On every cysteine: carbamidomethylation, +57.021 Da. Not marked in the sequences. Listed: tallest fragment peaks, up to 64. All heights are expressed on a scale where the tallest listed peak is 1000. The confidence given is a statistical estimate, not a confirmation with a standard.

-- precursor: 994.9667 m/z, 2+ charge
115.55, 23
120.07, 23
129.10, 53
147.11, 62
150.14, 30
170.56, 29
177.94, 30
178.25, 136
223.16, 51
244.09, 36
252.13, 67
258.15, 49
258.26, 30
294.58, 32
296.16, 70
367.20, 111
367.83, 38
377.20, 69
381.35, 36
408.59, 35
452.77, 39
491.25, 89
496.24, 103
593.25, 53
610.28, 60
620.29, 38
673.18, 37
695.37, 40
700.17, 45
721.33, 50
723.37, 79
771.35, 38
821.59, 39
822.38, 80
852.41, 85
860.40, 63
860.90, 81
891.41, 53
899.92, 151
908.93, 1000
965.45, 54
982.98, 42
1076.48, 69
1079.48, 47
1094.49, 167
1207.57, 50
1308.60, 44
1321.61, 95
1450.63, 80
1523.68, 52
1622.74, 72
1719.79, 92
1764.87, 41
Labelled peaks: y1 +K (147.11); y3 +TE (377.20); y4 +N (491.25); y5 +E (620.29); y6 +T (721.33); y7 +T (822.38); y8 +E(+14.02) (965.45); y9 +E (1094.49); y10 +I (1207.57); y11 +N (1321.61); y14 +TAE (1622.74); y15 +P (1719.79); y15 2+ (860.40); y16 2+ +P (908.93); b4 (367.20); y1-H2O (129.10); y2-H2O (258.15); y9-H2O (1076.48); y16-H2O 2+ (899.92); b3-H2O (252.13); int(EN) (244.09); int(TPP) (296.16); int(PPTAE) (496.24); int(PPTAEN) (610.28); y15 2+ iso1 (860.90)
Proposed peptides:
1) ATPPTAENIEE(+14.02)TTENTEK - 85%
2) ATPPTAENIE(+14.02)ETTENTEK - 5%
Formula: C82H133N21O36 | Calculated monoisotopic mass: 1987.9222 Da | Share of listed intensity explained: 68% | Cleavages seen: 13 of 17 | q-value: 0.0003 | Source protein: Lipoprotein signal peptidase (lspA, A0A2G8I7Q1) | Protein positions: 207-224 | Organism: Prevotella intermedia | Observed mass: 1987.919 Da | Stretches of unproven order: A1-T2, T5-E7, T16-E17

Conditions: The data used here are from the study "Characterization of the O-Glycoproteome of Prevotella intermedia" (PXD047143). The material is from Prevotella intermedia ATCC 25611 = DSM 20706. Recorded for this sample: strain: ATCC 25611. The proteins had been digested by trypsin. MS instrument: Orbitrap Fusion Lumos.